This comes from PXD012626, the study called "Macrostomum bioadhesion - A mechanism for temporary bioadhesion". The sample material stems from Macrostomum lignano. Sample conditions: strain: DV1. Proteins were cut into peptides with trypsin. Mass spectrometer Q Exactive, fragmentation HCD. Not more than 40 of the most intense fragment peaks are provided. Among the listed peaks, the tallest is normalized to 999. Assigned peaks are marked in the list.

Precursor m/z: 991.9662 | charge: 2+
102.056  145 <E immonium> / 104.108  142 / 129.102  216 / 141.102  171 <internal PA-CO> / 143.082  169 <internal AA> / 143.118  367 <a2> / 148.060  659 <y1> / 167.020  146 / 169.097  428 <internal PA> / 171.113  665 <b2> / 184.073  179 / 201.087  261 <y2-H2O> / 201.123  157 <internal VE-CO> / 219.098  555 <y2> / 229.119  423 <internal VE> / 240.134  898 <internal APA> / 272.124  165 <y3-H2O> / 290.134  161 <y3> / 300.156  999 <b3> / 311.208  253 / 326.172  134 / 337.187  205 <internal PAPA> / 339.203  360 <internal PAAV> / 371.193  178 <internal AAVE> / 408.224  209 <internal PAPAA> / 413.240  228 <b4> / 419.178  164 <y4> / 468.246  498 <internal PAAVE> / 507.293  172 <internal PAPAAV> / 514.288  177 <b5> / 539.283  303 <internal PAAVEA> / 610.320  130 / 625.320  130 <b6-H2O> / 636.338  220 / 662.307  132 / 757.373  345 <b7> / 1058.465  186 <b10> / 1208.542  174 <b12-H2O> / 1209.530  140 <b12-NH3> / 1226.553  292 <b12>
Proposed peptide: AVEITENGDEPAPAAVEAAE
Probability correct: 50%
Runners-up: AVELTENGDEPAPAAVEAAE - 50%